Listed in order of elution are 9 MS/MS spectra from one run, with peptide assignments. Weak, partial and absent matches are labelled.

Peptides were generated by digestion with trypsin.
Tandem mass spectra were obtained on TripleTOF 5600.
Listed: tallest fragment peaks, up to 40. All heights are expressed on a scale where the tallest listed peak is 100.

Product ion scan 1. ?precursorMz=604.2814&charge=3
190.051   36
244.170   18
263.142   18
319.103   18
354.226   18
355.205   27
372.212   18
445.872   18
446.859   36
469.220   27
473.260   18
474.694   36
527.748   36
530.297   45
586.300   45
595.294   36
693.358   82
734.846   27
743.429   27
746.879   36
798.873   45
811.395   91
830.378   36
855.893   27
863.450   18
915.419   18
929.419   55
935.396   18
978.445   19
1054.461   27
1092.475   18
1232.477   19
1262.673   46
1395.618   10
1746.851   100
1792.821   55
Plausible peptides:
* [+42.0106]-M[+15.9949]EDDRKDAVYGTPQK, good
Chemical formula: C75H119N21O29S
Backbone bonds with an ion: 6 of 14
Observed mass: 1809.822 Da
Labelled peaks:
y14++	811.395
y6	693.358
y11	1262.673
y5	530.297
b1	190.051
b7++	474.694
y13++	746.879
y8	863.450

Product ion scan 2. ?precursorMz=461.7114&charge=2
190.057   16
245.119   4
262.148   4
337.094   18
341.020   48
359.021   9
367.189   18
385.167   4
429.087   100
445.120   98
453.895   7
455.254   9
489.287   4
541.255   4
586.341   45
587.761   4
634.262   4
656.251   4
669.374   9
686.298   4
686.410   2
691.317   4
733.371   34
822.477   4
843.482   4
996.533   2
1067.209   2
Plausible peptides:
* [+42.0106]-M[+15.9949]M[+15.9949]PGGLSR, firm
Chemical formula: C36H63N11O13S2
Backbone bonds with an ion: 4 of 7
Observed mass: 921.408 Da
Labelled peaks:
y6	586.341
y7	733.371
b2	337.094
y7++	367.189
b1	190.057
y7-CH4SO	669.374
y2	262.148
y5	489.287

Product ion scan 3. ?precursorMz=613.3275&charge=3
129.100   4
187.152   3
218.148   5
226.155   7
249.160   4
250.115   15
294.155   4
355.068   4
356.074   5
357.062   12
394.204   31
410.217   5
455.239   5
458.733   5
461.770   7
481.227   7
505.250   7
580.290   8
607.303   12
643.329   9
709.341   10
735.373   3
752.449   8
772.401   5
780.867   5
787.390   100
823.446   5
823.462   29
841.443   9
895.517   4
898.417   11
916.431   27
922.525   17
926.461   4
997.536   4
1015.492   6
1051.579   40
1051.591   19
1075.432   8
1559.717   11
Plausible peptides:
* KTLPPTNAVEPGQTADAK, tentative
Observed mass: 1836.961 Da
Labelled peaks:
y8	787.390
b10	1051.579
y8++	394.204
b8	823.462
y9	916.431
b9	922.525
y9-H2O	898.417
b9++	461.770
y10	1015.492
y2	218.148
y1-H2O	129.100

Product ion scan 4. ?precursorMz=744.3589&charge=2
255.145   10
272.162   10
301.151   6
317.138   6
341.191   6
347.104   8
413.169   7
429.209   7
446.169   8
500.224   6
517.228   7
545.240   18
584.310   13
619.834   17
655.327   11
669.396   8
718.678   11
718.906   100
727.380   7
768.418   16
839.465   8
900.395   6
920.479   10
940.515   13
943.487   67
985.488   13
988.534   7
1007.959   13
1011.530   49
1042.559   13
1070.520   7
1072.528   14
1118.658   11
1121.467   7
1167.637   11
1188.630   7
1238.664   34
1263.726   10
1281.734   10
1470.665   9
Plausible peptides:
* GC[+57.0215]EVVPDVNVSGQK, tentative
Observed mass: 1486.703 Da
Labelled peaks:
y9	943.487
b5	545.240
y10	1042.559
b3	347.104
b4	446.169

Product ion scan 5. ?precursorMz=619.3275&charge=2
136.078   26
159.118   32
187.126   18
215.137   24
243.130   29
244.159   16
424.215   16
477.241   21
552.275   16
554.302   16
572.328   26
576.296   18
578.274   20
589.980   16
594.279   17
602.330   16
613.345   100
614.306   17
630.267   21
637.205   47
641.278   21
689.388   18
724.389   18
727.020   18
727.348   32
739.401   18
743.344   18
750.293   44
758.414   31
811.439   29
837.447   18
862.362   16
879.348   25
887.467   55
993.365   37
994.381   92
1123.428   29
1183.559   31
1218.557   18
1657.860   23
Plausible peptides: no peptide assigned
Observed mass: 1236.640 Da

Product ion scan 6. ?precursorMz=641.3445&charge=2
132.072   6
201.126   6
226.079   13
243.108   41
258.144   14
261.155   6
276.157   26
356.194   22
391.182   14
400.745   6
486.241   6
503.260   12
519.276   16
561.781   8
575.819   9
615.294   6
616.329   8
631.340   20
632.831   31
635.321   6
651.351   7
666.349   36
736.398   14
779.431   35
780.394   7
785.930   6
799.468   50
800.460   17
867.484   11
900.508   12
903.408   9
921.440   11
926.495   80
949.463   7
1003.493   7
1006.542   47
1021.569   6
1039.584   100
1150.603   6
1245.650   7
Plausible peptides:
* NQLFLFKDEK, firm
Chemical formula: C60H92N14O17
Backbone bonds with an ion: 7 of 9
Observed mass: 1280.674 Da
Labelled peaks:
y8	1039.584
y7	926.495
b8	1006.542
b2	243.108
y5	666.349
y6	779.431
prec-NH3++	632.831
y2	276.157
b3	356.194
y4	519.276
y3	391.182
y2-H2O	258.144
b2-NH3	226.079
b4	503.260
y9-NH3++	575.819
b4-NH3	486.241
y9-NH3	1150.603
y8-H2O	1021.569

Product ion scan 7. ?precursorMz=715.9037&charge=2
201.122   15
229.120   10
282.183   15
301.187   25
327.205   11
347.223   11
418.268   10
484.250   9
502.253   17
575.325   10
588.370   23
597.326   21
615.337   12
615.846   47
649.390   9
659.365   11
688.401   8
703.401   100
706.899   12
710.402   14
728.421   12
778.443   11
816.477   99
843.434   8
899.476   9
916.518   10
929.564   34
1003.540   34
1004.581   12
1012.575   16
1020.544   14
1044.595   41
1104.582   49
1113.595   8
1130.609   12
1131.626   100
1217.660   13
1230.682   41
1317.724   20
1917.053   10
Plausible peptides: none found
Observed mass: 1429.793 Da

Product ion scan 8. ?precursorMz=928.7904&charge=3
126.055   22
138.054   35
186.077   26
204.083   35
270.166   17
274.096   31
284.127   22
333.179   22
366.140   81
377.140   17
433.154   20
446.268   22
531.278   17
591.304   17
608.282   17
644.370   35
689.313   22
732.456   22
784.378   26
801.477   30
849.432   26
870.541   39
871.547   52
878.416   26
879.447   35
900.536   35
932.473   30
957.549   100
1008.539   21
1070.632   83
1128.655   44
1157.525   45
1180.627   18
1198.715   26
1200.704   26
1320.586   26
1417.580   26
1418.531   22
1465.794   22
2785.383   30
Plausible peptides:
* LVGLQQQC[+57.0215]DDYGSSYLGVIELIGEK, good
Chemical formula: C122H194N30O42S
Backbone bonds with an ion: 8 of 24
Observed mass: 2783.349 Da
Labelled peaks:
y9	957.549
y10	1070.632
b10	1157.525
y8	900.536
y7	801.477
b11	1320.586
y3	333.179
y4	446.268

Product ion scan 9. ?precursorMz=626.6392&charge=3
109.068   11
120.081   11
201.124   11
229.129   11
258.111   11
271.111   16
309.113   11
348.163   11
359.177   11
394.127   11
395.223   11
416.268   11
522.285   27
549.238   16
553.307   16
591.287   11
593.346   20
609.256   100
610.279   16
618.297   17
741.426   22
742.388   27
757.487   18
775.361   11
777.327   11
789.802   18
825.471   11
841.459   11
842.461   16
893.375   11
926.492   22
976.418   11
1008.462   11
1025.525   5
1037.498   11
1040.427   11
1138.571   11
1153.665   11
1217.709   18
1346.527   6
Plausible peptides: no peptide assigned
Observed mass: 1876.896 Da